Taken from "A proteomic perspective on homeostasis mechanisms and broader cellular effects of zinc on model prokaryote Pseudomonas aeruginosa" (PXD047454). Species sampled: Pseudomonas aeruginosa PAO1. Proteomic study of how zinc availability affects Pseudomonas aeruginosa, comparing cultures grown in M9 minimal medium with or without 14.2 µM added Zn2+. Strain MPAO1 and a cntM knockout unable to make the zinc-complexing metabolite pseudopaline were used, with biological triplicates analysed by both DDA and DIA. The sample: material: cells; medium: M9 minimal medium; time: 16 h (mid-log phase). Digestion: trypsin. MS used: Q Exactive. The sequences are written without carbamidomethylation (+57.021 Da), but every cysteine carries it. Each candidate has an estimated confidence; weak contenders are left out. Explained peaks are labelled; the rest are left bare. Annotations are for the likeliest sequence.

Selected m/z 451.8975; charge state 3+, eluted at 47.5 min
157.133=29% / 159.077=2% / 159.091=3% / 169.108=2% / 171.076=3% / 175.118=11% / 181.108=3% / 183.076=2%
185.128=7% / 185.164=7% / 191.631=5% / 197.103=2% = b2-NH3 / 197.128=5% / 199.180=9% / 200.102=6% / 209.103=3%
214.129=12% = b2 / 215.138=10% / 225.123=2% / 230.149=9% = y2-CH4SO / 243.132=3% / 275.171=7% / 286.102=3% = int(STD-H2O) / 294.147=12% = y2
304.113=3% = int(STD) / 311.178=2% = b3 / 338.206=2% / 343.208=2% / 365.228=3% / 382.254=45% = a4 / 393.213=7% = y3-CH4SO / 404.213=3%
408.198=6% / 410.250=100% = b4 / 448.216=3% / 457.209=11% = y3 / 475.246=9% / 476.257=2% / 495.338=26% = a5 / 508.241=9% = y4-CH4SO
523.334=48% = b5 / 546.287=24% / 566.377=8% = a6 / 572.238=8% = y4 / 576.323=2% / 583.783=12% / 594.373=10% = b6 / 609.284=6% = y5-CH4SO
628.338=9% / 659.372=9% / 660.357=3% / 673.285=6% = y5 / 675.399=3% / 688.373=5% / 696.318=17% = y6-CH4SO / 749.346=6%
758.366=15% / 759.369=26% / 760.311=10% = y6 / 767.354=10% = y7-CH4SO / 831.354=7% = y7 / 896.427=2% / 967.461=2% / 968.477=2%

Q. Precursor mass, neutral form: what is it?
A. The expression (m/z − 1.00728) × 3 evaluates to 1352.671 Da.

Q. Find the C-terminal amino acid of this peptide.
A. K = lysine.

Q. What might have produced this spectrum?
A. RGPVIASTDYM(ox)K
Certainty: high, 99%